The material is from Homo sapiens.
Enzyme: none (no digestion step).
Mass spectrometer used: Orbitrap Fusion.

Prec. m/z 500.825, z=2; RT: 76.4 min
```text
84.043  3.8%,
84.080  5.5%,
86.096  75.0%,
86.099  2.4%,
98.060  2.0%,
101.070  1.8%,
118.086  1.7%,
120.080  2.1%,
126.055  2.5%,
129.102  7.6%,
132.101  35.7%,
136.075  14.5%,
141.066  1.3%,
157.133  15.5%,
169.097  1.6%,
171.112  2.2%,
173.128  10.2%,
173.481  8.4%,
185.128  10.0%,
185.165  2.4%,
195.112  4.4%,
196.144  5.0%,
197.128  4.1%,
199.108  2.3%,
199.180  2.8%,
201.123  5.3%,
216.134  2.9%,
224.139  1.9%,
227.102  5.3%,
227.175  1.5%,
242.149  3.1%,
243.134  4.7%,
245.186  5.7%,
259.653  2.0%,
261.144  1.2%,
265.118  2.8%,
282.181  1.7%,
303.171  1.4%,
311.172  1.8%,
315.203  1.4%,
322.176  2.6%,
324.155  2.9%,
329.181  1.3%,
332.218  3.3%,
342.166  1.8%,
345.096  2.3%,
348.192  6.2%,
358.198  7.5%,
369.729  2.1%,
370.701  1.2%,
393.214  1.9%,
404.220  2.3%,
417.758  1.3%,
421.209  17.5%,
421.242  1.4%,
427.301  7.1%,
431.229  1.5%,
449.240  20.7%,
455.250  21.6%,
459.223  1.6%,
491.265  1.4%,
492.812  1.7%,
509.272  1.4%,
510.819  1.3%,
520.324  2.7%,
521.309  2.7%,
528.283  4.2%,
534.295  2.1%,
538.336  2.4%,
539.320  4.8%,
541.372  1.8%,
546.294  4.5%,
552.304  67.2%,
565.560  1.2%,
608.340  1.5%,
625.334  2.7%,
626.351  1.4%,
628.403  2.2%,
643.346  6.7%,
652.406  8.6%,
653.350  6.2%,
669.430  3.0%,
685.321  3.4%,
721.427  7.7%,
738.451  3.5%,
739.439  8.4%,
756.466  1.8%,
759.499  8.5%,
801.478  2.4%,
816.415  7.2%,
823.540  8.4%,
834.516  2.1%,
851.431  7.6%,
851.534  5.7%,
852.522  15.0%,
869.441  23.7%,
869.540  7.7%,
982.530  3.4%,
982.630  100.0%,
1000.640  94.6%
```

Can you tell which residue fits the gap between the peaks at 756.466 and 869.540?
Gap of 113.074 observed, consistent with residue mass 113.084 for leucine or isoleucine (L/I).

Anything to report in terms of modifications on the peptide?
No, nothing to report.

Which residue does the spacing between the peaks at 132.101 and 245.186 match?
The gap is 113.085, which matches leucine or isoleucine (L/I), residue mass 113.084.

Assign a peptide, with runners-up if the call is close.
  QLSKVISLI, 0.99

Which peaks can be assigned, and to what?
84.043 = Imm-Q-NH3, 84.080 = Imm-K-NH3, 86.096 = Imm-L/I, 101.070 = a_1, 132.101 = y_1, 224.139 = b_2-H2O, 227.175 = y_2-H2O, 242.149 = b_2, 245.186 = y_2, 311.172 = b_3-H2O, 315.203 = int. SKV, 329.181 = b_3, 332.218 = y_3, 369.729 = b_7-H2O^2+, 538.336 = b_5-H2O, 539.320 = b_5-NH3, 652.406 = b_6-NH3, 669.430 = b_6, 738.451 = b_7-H2O, 739.439 = b_7-NH3, 756.466 = b_7, 759.499 = y_7, 851.534 = b_8-H2O, 852.522 = b_8-NH3, 869.540 = b_8, 1000.640 = precursor
Another precursor seems to contribute: ALYTPPPEI [z=2] - 185.128 = b_2, 261.144 = y_2, 348.192 = b_3, 358.198 = y_3, 449.240 = b_4, 455.250 = y_4, 546.294 = b_5, 552.304 = y_5, 643.346 = b_6, 653.350 = y_6, 816.415 = y_7, 869.441 = b_8